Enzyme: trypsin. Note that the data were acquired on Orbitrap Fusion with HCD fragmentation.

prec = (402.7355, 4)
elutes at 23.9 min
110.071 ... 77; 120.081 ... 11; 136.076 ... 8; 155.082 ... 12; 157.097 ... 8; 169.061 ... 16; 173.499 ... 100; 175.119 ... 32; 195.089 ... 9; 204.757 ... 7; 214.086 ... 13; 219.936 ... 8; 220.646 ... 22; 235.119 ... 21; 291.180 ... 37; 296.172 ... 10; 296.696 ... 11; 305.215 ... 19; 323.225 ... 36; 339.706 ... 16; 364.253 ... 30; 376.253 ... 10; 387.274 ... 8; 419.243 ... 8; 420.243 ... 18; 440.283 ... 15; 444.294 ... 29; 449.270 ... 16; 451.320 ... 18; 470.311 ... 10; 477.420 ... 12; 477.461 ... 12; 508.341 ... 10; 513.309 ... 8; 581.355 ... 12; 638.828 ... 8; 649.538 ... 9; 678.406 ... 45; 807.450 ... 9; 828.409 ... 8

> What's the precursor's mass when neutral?
Neutral mass = 4 × (m/z − 1.00728) = 1606.913 Da.

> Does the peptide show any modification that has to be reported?
Modified: yes (a TMTpro tag on the N-terminus).

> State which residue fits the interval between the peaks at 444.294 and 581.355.
The gap amounts to 137.061; the matching residue is histidine (H) at residue mass 137.059.

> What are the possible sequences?
(+304.21)-VSGPGVEPHGVLR [99%]

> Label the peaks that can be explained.
110.07 immonium H
678.41 y6
291.18 y5^2+
175.12 y1
444.29 y4
305.22 tag ion
339.71 y6^2+
581.36 y5
807.45 y7
387.27 y3

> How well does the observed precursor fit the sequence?
Compared with the calculated m/z (402.7352), the error amounts to +0.8 ppm.